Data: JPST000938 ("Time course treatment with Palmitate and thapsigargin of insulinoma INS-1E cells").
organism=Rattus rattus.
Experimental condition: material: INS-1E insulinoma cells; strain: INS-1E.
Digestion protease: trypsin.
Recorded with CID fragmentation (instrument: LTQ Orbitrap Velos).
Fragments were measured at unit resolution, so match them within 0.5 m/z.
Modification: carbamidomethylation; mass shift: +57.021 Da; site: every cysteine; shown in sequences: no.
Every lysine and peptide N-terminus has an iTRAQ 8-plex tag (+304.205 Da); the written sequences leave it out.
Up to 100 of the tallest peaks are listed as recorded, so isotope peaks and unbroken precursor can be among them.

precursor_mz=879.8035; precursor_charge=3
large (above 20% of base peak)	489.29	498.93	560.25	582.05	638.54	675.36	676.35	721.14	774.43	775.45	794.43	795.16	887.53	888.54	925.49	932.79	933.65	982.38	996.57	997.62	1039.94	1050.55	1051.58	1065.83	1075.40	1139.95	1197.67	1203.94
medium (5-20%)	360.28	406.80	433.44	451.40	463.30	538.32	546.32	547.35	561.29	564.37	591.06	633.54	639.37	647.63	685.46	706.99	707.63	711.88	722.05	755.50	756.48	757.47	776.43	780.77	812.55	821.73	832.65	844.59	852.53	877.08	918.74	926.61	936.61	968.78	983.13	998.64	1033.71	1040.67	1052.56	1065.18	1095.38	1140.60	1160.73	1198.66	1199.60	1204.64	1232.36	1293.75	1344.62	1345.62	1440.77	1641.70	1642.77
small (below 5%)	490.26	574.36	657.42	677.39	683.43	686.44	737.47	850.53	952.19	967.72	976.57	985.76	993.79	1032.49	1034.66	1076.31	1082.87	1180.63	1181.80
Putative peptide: QLHELAPSIFFYLVDAEQGR (prob. 0.99)
Intensity explained: 68%
Backbone bonds with an ion: 18 of 19
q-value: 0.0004
Protein match: ER membrane protein complex subunit 1 (Emc1, A0A8I5ZYA8)
Position in protein: 664-683
Precursor neutral mass: 2636.389 Da
Fragment assignments:
m/z 360.28: y_3
m/z 406.80: b_4++
m/z 433.44: b_1
m/z 463.30: b_5++
m/z 489.29: y_4
m/z 490.26: y_4 13C
m/z 498.93: b_6++
m/z 546.32: b_2
m/z 547.35: b_7++
m/z 560.25: y_5
m/z 561.29: y_5 13C
m/z 591.06: b_8++ or y_10-NH3++
m/z 647.63: b_9++
m/z 657.42: y_6-H2O
m/z 675.36: y_6
m/z 676.35: y_6 13C
m/z 683.43: b_3
m/z 721.14: b_10++
m/z 774.43: y_7
m/z 775.45: y_7 13C
m/z 794.43: b_11++
m/z 821.73: y_14++
m/z 887.53: y_8
m/z 888.54: y_8 13C
m/z 925.49: b_5
m/z 926.61: b_5 13C
m/z 932.79: b_13++
m/z 982.38: b_14++
m/z 996.57: b_6
m/z 997.62: b_6 13C
m/z 1032.49: y_9-H2O
m/z 1039.94: b_15++
m/z 1050.55: y_9
m/z 1051.58: y_9 13C
m/z 1075.40: b_16++
m/z 1139.95: b_17++
m/z 1197.67: y_10
m/z 1198.66: y_10 13C
m/z 1203.94: b_18++
m/z 1232.36: b_19++
m/z 1293.75: b_9
m/z 1344.62: y_11
m/z 1345.62: y_11 13C